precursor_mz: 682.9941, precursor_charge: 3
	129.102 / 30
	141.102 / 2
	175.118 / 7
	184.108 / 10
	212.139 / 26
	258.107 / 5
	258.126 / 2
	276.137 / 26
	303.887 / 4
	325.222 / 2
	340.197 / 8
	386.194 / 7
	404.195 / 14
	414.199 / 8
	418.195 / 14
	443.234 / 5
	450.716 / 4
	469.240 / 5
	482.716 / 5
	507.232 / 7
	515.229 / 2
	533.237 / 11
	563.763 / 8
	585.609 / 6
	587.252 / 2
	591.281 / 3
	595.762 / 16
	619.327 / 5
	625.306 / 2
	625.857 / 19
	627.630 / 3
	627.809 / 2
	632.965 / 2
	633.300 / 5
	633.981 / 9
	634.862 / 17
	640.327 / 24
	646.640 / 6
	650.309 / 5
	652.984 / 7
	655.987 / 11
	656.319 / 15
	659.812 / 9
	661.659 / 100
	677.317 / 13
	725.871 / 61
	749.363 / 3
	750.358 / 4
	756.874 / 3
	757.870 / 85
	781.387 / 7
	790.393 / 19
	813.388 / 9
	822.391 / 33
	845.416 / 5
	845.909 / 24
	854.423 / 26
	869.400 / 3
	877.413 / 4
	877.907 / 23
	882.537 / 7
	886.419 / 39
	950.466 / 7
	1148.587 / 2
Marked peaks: y1 +R 175.12 | y4 +M[+15.9949]AN 507.23 | y7++ +GRD 418.20 | y8++ +E 482.72 | y10++ +PE 595.76 | y11++ +K 659.81 | y13++ +PV 757.87 | y14++ +E 822.39 | y15++ +Q 886.42 | y15+++ 591.28 | y16++ +K 950.47 | y16+++ 633.98 | b2 +M[+15.9949]K 276.14 | b3 +Q 404.20 | b4 +E 533.24 | y4-CH4SO 443.23 | y7-CH4SO++ 386.19 | y8-CH4SO++ 450.72 | y10-CH4SO++ 563.76 | y10-NH3++ 587.25 | y11-CH4SO++ 627.81 | y13-CH4SO++ 725.87 | y13-NH3++ 749.36 | y14-CH4SO++ 790.39 | y14-H2O++ 813.39 | y15-CH4SO++ 854.42 | y15-H2O++ 877.41 | y15-NH3++ 877.91 | b2-CH4SO 212.14 | b2-H2O 258.13 | b3-CH4SO 340.20 | b4-H2O 515.23 | b8-NH3++ 469.24 | b10-CH4SO 1148.59 | precursor-CH4SO+++ 661.66 | precursor-NH3+++ 677.32 | internal PVK 325.22
Peptide: M[+15.9949]KQEPVKPEEGRDM[+15.9949]ANR (prob. 0.99)
Theoretical neutral mass: 2045.9623 Da; Precursor mass error: -0.9 ppm; Bonds covered: 10 of 16; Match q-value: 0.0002; Source protein: Transforming protein RhoA (RHOA, P61586); Precursor neutral mass: 2045.960 Da; Residues the ladder does not order: P5-V6, P8-E9, G11-D13, M14-N16

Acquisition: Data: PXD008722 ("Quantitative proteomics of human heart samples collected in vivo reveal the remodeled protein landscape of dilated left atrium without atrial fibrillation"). Sample origin: Homo sapiens. Proteins were proteolysed with trypsin. The measurements used Q Exactive as the mass spectrometer and HCD for fragmentation.